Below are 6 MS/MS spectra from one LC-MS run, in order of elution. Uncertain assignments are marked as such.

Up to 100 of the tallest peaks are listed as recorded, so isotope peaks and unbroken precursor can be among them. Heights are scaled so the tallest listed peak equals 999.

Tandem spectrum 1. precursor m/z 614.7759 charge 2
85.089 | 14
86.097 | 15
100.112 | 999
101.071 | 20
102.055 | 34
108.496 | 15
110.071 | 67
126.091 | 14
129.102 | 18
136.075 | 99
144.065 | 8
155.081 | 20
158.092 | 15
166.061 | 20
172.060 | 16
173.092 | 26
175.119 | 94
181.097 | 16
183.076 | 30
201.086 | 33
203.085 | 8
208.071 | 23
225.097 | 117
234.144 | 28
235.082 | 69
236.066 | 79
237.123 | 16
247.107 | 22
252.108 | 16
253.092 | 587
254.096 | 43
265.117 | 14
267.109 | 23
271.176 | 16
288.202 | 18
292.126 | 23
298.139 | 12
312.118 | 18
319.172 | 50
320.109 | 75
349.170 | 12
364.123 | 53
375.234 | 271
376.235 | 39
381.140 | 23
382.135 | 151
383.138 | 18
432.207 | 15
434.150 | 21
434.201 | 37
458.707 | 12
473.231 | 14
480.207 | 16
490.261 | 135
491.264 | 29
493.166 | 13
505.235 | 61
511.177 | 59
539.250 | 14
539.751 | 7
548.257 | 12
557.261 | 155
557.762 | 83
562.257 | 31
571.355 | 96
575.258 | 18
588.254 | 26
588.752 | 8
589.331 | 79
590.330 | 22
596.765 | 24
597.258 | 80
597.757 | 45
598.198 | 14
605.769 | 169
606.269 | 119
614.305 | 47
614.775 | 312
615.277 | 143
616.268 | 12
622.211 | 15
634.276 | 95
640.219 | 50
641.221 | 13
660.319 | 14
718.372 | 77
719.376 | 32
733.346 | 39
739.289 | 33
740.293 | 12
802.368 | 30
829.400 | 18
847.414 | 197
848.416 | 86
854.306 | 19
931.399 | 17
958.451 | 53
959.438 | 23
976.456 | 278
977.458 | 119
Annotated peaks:
- y1 +R, 175.119
- y2 +L, 288.202
- y3 +S, 375.234
- y4 +N(deam), 490.261
- y5 +V, 589.331
- y6 +E, 718.372
- y7 +E, 847.414
- y8 +E, 976.456
- y9^2+ +H, 557.261
- b2 +N(deam)H, 253.092
- b3 +E, 382.135
- b4 +E, 511.177
- b5 +E, 640.219
- b6 +V, 739.289
- y1-NH3, 158.092
- y2-NH3, 271.176
- y4-NH3, 473.231
- y7-H2O, 829.400
- y8-H2O, 958.451
- y8-NH3, 959.438
- y9-H2O^2+, 548.257
- b2-H2O, 235.082
- b2-NH3, 236.066
- b3-H2O, 364.123
- b4-H2O, 493.166
- b5-H2O, 622.211
- a2, 225.097
- prec-H2O^2+, 605.769
- prec^2+, 614.775
- internal HE, 267.109
- immonium L/I, 86.097
- immonium E, 102.055
- immonium H, 110.071
- b2 iso1, 254.096
- y3 iso1, 376.235
- b3 iso1, 383.138
- y4 iso1, 491.264
- y9^2+ iso1, 557.762
- y5 iso1, 590.330
- prec-H2O^2+ iso1, 606.269
- prec^2+ iso1, 615.277
- b5 iso1, 641.221
- y6 iso1, 719.376
- b6 iso1, 740.293
- y7 iso1, 848.416
- y8 iso1, 977.458
Leading candidate: N(deam)HEEEVN(deam)SLR
Chance of being right: 0.99
Close rivals: n/a
Theoretical neutral mass: 1227.5368 Da; Explained intensity: 62%; Species: Homo sapiens; Observed mass: 1227.537 Da

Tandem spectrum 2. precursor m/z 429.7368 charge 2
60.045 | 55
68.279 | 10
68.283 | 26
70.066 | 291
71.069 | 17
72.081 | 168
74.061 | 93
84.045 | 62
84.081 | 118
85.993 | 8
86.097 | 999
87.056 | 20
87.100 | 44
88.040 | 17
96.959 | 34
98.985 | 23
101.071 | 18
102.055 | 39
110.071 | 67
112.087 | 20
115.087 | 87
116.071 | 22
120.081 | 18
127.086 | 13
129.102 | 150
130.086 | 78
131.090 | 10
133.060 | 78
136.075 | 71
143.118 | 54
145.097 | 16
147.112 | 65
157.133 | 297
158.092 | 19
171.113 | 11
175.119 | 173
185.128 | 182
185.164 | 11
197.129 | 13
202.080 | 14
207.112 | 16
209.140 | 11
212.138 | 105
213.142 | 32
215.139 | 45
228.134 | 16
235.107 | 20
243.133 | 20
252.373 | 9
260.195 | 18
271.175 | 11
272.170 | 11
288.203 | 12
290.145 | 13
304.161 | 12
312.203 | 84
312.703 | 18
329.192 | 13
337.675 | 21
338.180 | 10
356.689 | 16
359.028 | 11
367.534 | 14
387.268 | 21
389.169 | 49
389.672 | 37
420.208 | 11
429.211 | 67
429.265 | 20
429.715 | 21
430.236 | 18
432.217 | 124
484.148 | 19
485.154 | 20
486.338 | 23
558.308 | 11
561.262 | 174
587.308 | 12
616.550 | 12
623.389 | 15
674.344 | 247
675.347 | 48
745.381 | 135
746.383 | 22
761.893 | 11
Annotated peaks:
- y1 +R, 175.119
- y2 +E, 304.161
- y3 +Q, 432.217
- y4 +E, 561.262
- y5 +L, 674.344
- y5^2+, 337.675
- y6 +A, 745.381
- b2 +LA, 185.128
- y1-NH3, 158.092
- a2, 157.133
- internal LE-CO, 215.139
- internal LE, 243.133
- immonium E-H2O, 84.045
- immonium L/I, 86.097
- immonium Q, 101.071
- immonium E, 102.055
- immonium R-NH3, 112.087
- immonium L/I iso1, 87.100
- y5^2+ iso1, 338.180
- y5 iso1, 675.347
- y6 iso1, 746.383
Leading candidate: LALEQER
Chance of being right: 0.99
Close rivals: n/a
Theoretical neutral mass: 857.4607 Da; Explained intensity: 52%; Species: Homo sapiens; Observed mass: 857.459 Da

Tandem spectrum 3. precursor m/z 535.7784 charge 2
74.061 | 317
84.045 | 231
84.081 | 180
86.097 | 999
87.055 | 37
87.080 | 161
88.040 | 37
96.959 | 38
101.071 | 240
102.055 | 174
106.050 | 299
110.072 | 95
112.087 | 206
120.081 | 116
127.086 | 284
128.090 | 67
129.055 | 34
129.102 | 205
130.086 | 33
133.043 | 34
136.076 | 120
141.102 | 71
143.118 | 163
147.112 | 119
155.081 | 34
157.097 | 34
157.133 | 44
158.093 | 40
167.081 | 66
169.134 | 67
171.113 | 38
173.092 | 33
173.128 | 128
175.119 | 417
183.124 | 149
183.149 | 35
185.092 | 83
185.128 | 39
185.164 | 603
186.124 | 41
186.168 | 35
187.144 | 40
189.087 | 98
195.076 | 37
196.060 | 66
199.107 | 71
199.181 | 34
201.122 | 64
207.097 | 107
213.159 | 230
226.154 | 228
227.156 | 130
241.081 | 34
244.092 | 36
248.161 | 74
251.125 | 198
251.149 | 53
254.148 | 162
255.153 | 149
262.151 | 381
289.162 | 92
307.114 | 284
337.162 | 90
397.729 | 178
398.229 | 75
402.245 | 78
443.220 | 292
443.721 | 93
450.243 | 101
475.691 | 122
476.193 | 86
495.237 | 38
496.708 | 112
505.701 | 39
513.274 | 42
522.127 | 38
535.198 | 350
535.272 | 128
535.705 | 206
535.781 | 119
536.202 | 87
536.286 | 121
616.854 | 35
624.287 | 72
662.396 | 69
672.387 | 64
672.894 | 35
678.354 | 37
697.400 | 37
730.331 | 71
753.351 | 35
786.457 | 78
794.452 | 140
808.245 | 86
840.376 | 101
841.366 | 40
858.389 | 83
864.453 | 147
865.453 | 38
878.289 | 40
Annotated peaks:
- y1 +S, 106.050
- y2 +T, 207.097
- y7, 730.331
- y8 +Q, 858.389
- b2 +VL, 213.159
- b6, 662.396
- b8 +SD, 864.453
- y1-H2O, 88.040
- y2-H2O, 189.087
- y8-H2O, 840.376
- y8-NH3, 841.366
- a2, 185.164
- internal QAH, 337.162
- internal LQAH, 450.243
- immonium T, 74.061
- immonium Q-NH3, 84.045
- immonium L/I, 86.097
- immonium Q, 101.071
- immonium H, 110.072
- a2 iso1, 186.168
- b8 iso1, 865.453
Leading candidate: VLQAHISDTS
Chance of being right: 0.99
Close rivals: n/a
Theoretical neutral mass: 1069.5404 Da; Explained intensity: 33%; Species: Homo sapiens; Observed mass: 1069.542 Da; Specificity: one end was not made by the enzyme

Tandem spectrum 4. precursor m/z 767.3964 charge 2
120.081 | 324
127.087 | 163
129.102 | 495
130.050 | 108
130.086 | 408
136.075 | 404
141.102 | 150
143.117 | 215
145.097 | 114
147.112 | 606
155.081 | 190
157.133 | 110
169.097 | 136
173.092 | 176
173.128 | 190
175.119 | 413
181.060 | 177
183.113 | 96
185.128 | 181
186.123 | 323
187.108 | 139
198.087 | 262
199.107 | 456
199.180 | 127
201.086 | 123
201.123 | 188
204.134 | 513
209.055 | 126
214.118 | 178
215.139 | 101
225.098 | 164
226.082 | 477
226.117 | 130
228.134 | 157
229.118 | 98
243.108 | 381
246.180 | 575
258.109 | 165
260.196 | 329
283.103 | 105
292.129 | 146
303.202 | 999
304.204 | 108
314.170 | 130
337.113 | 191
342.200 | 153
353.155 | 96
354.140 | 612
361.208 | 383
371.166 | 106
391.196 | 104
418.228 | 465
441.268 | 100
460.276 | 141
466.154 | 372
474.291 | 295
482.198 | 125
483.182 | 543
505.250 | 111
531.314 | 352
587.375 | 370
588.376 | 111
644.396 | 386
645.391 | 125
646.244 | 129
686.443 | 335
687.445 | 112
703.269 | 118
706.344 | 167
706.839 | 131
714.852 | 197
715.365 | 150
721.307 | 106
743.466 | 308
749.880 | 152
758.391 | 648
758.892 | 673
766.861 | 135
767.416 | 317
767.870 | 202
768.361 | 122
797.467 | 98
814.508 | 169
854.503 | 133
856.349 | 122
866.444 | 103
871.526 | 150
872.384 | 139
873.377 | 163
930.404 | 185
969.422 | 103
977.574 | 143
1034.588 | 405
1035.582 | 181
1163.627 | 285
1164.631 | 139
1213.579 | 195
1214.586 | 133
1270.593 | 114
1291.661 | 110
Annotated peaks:
- y1 +K, 147.112
- y2 +V, 246.180
- y3 +D(cam), 418.228
- y4 +L, 531.314
- y5 +L, 644.396
- y6 +V, 743.466
- y7 +Q, 871.526
- y8 +Y, 1034.588
- y9 +E, 1163.627
- b2 +QN, 243.108
- b3 +Q, 371.166
- y1-H2O, 129.102
- y1-NH3, 130.086
- y7-NH3, 854.503
- b2-H2O, 225.098
- b2-NH3, 226.082
- b3-H2O, 353.155
- b3-NH3, 354.140
- b4-H2O, 482.198
- b4-NH3, 483.182
- b5-NH3, 646.244
- b7-H2O, 872.384
- b7-NH3, 873.377
- b10-H2O, 1270.593
- prec-H2O^2+, 758.391
- internal YQV, 391.196
- immonium Y, 136.075
- prec-H2O^2+ iso1, 758.892
- y8 iso1, 1035.582
- y9 iso1, 1164.631
Leading candidate: QNQEYQVLLD(cam)VK
Chance of being right: 0.50
Close rivals: QNQEYQVLLDVK(cam), probability 0.25
Observed mass: 1532.778 Da

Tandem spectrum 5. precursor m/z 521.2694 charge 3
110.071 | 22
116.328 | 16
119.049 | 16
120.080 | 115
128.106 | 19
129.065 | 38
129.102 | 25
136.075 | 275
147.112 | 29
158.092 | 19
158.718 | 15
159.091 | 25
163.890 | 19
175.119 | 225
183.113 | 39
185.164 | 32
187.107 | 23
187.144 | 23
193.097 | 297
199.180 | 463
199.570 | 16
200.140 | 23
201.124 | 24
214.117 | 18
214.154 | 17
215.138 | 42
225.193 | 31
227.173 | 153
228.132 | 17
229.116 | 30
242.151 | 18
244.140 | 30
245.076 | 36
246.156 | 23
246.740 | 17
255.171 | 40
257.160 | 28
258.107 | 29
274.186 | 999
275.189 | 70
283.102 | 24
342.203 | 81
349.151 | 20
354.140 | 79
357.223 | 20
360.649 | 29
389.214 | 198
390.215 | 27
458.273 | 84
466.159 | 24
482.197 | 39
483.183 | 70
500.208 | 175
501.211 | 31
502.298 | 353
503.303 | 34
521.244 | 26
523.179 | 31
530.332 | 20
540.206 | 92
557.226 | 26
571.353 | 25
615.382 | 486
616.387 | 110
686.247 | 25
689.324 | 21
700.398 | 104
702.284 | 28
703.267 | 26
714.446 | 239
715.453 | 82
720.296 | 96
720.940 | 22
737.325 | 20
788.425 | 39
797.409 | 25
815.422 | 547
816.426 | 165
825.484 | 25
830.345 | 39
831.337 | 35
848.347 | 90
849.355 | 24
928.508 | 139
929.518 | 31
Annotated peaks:
- y1 +R, 175.119
- y2 +V, 274.186
- y3 +D, 389.214
- y4 +L, 502.298
- y5 +L, 615.382
- y6 +V, 714.446
- b4, 557.226
- b5 +Y, 720.296
- b6 +Q, 848.347
- y2-NH3, 257.160
- y7-NH3, 825.484
- b2-NH3, 283.102
- b4-NH3, 540.206
- b5-H2O, 702.284
- b5-NH3, 703.267
- b6-H2O, 830.345
- a1, 158.092
- internal LL-CO, 199.180
- internal QV-CO, 200.140
- internal LD-CO, 201.124
- internal LL, 227.173
- internal QV, 228.132
- internal LD, 229.116
- internal QE, 258.107
- internal LLD, 342.203
- immonium Y, 136.075
- y2 iso1, 275.189
- y3 iso1, 390.215
- y4 iso1, 503.303
- y5 iso1, 616.387
- y6 iso1, 715.453
- b6 iso1, 849.355
Leading candidate: (cam)-QNQEYQVLLDVR
Chance of being right: 0.30
Close rivals: QNQE(cam)YQVLLDVR, probability 0.20
Observed mass: 1560.786 Da

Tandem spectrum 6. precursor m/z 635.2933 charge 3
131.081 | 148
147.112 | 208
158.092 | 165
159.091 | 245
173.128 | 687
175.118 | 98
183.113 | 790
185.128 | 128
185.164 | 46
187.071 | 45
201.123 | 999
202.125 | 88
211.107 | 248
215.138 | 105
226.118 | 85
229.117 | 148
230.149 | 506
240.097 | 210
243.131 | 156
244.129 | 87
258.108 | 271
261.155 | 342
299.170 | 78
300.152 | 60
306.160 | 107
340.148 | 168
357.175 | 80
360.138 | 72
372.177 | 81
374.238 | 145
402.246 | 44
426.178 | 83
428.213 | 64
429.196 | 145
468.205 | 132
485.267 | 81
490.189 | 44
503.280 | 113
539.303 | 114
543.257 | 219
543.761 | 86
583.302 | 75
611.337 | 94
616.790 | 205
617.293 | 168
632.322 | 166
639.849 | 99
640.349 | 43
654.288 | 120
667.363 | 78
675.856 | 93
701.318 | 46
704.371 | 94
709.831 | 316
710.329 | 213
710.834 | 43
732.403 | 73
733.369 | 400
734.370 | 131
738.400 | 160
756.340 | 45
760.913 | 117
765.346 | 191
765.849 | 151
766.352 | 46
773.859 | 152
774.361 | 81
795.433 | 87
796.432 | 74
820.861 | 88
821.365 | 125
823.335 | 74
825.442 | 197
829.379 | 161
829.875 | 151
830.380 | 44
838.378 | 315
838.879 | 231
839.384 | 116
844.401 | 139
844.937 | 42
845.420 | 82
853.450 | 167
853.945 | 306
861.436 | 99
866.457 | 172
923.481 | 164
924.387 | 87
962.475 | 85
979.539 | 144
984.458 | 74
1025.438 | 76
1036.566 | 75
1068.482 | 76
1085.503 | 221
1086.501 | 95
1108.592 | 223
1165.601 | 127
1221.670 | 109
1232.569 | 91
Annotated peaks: no assignments
Leading candidate: unknown
Observed mass: 1902.858 Da

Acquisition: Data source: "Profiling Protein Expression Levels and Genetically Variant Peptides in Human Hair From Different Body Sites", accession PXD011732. The sample originates from Homo sapiens. Proteins were cut into peptides with trypsin. Instrument and fragmentation method: Q Exactive, HCD.